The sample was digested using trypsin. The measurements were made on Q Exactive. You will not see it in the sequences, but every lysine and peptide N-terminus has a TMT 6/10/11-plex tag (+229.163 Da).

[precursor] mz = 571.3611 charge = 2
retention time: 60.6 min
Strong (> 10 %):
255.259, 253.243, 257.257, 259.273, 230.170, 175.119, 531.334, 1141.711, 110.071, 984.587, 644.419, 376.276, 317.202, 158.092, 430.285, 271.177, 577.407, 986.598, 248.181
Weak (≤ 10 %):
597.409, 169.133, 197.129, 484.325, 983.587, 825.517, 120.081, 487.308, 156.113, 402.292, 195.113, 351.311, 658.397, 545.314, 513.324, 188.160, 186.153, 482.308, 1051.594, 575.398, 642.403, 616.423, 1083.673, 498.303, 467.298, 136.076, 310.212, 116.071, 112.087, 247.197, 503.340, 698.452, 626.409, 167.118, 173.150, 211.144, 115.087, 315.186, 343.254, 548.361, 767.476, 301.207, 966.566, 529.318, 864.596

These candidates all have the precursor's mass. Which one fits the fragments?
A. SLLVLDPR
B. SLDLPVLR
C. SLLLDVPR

B, namely SLDLPVLR.

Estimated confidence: firm
Fragment annotation: 230.170 [tag ion] | 175.119 [y1] | 1141.711 [prec] | 317.202 [b1] | 158.092 [y1-NH3] | 430.285 [b2] | 271.177 [y2-NH3] | 597.409 [y5] | 484.325 [y4] | 825.517 [y7] | 402.292 [a2] | 658.397 [b4] | 545.314 [b3] | 467.298 [y4-NH3] | 112.087 [immonium R-NH3]